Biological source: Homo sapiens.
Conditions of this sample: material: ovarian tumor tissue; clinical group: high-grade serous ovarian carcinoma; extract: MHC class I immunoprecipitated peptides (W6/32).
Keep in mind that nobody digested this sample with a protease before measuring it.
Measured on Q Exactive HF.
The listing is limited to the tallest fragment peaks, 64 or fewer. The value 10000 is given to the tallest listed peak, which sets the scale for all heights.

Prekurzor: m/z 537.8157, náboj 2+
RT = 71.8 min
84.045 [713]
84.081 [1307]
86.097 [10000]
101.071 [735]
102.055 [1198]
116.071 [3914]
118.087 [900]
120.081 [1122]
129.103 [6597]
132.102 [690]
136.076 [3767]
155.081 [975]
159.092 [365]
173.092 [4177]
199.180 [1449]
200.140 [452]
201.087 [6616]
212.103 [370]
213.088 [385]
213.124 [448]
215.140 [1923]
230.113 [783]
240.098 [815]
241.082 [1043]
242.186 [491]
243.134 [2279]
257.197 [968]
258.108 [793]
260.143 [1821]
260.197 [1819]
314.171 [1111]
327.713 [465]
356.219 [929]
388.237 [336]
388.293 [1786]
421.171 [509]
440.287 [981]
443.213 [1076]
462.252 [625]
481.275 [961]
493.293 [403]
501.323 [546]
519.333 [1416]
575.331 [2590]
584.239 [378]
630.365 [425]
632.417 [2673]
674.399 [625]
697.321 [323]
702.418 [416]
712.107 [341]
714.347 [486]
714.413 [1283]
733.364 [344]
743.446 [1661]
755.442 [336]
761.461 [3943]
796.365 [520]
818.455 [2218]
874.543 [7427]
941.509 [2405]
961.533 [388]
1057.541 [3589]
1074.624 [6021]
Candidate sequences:
  AEIEIMKKL	99%
PTMs: none | Molecular formula: C48H87N11O14S | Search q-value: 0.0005 | From protein: Insulin-like growth factor 2 mRNA-binding protein 2 (IGF2BP2, Q9Y6M1) | Order not shown by the fragments: A1-E2
Fragment matches: 132.102 is y1; 260.197 is y2; 388.293 is y3; 519.333 is y4; 632.417 is y5; 761.461 is y6; 874.543 is y7; 201.087 is b2; 314.171 is b3; 443.213 is b4; 242.186 is y2-H2O; 501.323 is y4-H2O; 743.446 is y6-H2O; 493.293 is y8-H2O(2+); 173.092 is a2; 1074.624 is prec; 215.140 is int. EI-CO; 243.134 is int. EI; 257.197 is int. KK; 260.143 is int. MK; 356.219 is int. IEI; 388.237 is int. MKK; 84.045 is imm E-H2O; 84.081 is imm K-NH3; 86.097 is imm L/I; 102.055 is imm E